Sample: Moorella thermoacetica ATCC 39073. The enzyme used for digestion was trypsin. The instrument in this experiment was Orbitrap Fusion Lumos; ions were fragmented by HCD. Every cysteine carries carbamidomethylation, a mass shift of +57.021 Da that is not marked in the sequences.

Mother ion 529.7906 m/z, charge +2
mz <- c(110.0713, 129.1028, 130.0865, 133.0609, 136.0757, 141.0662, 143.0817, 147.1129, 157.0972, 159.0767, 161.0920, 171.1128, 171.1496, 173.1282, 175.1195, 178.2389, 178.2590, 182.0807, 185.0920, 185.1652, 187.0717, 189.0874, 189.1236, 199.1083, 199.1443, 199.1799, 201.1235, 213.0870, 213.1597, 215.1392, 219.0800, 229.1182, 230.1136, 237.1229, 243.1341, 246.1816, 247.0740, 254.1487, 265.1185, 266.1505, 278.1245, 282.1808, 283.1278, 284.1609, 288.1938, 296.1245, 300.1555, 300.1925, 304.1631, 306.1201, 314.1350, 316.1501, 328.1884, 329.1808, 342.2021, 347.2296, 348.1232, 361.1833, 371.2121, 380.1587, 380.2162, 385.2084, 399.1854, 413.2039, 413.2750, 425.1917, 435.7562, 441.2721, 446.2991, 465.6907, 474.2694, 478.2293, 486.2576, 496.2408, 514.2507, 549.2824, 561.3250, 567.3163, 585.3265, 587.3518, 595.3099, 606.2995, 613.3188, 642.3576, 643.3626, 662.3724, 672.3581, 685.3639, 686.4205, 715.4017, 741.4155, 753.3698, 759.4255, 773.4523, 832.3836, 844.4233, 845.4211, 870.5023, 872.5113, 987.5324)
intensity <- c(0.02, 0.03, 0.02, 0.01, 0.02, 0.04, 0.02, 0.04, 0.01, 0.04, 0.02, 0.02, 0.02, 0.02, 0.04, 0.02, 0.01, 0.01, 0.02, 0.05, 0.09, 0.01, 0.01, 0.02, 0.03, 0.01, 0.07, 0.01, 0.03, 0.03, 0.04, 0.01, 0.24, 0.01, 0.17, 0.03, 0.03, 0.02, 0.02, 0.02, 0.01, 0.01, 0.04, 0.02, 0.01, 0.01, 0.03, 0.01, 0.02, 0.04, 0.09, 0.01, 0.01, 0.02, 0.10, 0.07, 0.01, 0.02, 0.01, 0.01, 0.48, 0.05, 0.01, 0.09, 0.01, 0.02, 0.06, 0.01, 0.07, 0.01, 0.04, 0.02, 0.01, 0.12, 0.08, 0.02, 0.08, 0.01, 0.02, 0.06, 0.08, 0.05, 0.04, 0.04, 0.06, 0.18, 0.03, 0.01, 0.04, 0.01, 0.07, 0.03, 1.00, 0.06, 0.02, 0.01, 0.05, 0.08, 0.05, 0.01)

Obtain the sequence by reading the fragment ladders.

The precursor has m/z 529.7906 and charge 2+, which gives a neutral mass of 1057.567 Da.

The y ladder begins at 19.018 (water plus a proton) and is read from the C-terminus:
y1 147.1129: +128.0951 = K
y2 246.1816: +99.0687 = V
y3 347.2296: +101.0480 = T
y4 446.2991: +99.0695 = V
y5 561.3250: +115.0259 = D
y6 662.3724: +101.0474 = T
y7 759.4255: +97.0531 = P
y8 872.5113: +113.0858 = L/I
y9 987.5324: +115.0211 = D
Remaining mass between the last y ion and MH+: 71.04 = A

b series, N-terminal end first, starting from the mass of a proton (1.007):
b? 187.0717: +186.0644 = perhaps W, or A + D, or E + G (order unknown)
b? 300.1555: +113.0838 = L/I

Matched peptide: ADIPTDVTVK. Calculated mass: 1057.566 Da. Caveat: nothing in these steps tells L from I.

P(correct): 0.99
Peak labels: {"759.4255": "y7", "380.2162": "y7++", "662.3724": "y6", "413.2039": "internal PTDV", "187.0717": "b2", "314.1350": "internal PTD", "561.3250": "y5", "514.2507": "internal PTDVT", "446.2991": "y4", "347.2296": "y3", "201.1235": "internal VT", "741.4155": "y7-H2O", "872.5113": "y8", "147.1129": "y1", "613.3188": "internal PTDVTV", "159.0767": "a2", "129.1028": "y1-H2O", "300.1555": "b3", "246.1816": "y2", "199.1083": "internal PT", "173.1282": "internal VT-CO", "130.0865": "y1-NH3", "171.1128": "internal PT-CO", "316.1501": "internal TDV", "296.1245": "internal PTD-H2O", "229.1182": "internal DI", "371.2121": "y7-H2O++", "987.5324": "y9", "282.1808": "internal VTV-H2O", "300.1925": "internal VTV"}